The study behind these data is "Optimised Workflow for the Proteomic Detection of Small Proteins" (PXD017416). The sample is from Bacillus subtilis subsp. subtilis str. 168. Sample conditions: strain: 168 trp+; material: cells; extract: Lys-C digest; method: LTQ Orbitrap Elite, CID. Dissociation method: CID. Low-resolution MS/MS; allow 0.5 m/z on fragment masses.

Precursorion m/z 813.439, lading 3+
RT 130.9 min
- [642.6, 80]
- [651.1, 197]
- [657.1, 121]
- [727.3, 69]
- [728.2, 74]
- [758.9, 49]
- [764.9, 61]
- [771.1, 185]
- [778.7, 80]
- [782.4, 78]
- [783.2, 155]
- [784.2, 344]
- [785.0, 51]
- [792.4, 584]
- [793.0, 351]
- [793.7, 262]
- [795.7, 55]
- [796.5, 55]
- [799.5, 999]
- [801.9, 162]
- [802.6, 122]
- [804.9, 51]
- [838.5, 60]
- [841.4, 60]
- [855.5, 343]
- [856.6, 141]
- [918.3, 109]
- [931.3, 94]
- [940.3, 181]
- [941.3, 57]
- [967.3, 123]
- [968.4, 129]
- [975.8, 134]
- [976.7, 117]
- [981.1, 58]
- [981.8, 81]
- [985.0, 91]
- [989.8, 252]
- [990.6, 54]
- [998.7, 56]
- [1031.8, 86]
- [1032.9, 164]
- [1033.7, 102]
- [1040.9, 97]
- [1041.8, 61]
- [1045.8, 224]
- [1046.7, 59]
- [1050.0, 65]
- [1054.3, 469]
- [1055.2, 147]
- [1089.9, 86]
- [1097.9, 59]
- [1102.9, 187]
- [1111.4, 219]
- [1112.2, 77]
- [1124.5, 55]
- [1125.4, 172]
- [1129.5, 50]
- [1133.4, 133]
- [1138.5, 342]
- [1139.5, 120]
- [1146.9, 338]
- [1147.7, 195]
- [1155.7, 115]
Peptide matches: {"[+43.0058]-ALLEIYERLRPGEPPTVENAK": "likely, 65%", "another sequence or form": "unlikely, 35%"}
Observed mass: 2437.295 Da
Interpreted peaks: y_14^2 782.4 | b_13^2 792.4 | y_8 855.5 | y_8 M+1 856.6 | b_16^2 940.3 | y_17^2 985.0 | b_17^2 989.8 | b_18^2 1054.3 | b_19^2 1111.4 | y_11 1138.5 | y_11 M+1 1139.5 | b_20^2 1146.9